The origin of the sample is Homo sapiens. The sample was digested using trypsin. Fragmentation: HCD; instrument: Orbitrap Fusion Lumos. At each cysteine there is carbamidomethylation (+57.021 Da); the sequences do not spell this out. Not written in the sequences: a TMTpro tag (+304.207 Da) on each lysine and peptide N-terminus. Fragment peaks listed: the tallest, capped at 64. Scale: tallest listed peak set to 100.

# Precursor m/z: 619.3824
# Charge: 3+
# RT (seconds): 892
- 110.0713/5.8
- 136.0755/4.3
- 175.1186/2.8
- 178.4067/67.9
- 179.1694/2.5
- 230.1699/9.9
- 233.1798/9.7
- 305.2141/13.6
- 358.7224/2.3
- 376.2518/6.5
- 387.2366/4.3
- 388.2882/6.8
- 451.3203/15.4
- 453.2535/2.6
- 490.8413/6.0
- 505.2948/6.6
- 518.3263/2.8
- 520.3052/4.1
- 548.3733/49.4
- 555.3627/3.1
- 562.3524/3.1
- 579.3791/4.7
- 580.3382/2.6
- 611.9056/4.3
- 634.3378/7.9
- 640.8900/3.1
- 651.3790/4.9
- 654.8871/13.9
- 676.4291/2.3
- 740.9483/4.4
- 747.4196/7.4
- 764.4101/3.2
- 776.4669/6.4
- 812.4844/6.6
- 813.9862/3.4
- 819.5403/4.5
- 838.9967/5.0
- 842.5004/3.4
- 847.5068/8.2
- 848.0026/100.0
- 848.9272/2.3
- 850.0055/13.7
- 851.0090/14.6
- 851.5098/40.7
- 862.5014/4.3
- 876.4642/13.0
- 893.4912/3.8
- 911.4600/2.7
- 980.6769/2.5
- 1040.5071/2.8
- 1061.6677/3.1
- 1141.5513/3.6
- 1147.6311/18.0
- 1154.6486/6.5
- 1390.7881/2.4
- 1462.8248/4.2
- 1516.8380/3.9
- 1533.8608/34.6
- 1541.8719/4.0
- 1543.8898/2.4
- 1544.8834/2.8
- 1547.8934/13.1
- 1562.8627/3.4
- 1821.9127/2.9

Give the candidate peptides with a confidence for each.
AEELEKPK 99%

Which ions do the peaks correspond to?
y_1 = 451.3203, y_2 = 548.3733, y_3 = 980.6769, y_3^2+ = 490.8413, y_4^2+ = 555.3627, y_5^2+ = 611.9056, y_6^2+ = 676.4291, y_7^2+ = 740.9483, b_1 = 376.2518, b_2 = 505.2948, b_3 = 634.3378, b_4 = 747.4196, b_5 = 876.4642, b_6^2+ = 654.8871, tag ion = 305.2141